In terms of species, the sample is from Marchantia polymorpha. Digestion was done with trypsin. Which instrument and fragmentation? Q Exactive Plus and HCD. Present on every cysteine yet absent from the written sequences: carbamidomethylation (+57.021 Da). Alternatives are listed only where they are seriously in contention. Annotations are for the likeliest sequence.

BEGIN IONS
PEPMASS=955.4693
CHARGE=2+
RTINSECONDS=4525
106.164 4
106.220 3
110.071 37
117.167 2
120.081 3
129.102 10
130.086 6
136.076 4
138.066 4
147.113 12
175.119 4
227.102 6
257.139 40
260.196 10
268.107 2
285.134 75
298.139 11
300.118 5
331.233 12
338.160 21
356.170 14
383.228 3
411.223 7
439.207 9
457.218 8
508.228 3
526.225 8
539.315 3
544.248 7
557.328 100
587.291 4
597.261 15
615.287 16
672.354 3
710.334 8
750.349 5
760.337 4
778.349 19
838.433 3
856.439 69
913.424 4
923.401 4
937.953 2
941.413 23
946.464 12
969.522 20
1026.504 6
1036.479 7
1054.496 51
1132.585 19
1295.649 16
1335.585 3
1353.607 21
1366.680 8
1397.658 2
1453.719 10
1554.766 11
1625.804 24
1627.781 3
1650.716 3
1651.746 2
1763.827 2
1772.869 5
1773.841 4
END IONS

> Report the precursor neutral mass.
Neutral mass = 2 × (m/z − 1.00728) = 1908.924 Da.

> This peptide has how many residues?
Length: 17 residues.

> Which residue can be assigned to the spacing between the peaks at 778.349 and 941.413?
The gap amounts to 163.064; the matching residue is tyrosine (Y) at residue mass 163.063.

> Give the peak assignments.
147.11 y1 +K; 260.20 y2 +L; 331.23 y3 +A; 557.33 y5 +PE; 672.35 y6 +D; 856.44 y8 +PS; 969.52 y9 +L; 1132.59 y10 +Y; 1295.65 y11 +Y; 1366.68 y12 +A; 1453.72 y13 +S; 1554.77 y14 +T; 1625.80 y15 +A; 1772.87 y16 +F; 285.13 b2 +HF; 356.17 b3 +A; 457.22 b4 +T; 544.25 b5 +S; 615.29 b6 +A; 778.35 b7 +Y; 941.41 b8 +Y; 1054.50 b9 +L; 1353.61 b12 +PSD; 1763.83 b16; 129.10 y1-H2O; 130.09 y1-NH3; 539.32 y5-H2O; 838.43 y8-H2O; 338.16 b3-H2O; 439.21 b4-H2O; 760.34 b7-H2O; 923.40 b8-H2O; 1036.48 b9-H2O; 1335.59 b12-H2O; 257.14 a2; 587.29 a6; 1026.50 a9; 946.46 p-H2O²⁺; 227.10 int. PE; 298.14 int. PEA; 300.12 int. PSD; 411.22 int. PEAL; 110.07 imm(H); 120.08 imm(F); 136.08 imm(Y)

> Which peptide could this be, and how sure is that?
HFATSAYYLPSDPEALK
Reliability: 99%

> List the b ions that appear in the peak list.
b2, b3, b4, b5, b6, b7, b8, b9, b12 and b16.

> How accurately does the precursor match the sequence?
The calculated value is m/z 955.4702, and the resulting error is -0.9 ppm.

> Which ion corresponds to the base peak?
m/z 557.328 = y5; the last 5 residues (PEALK), charge 1+.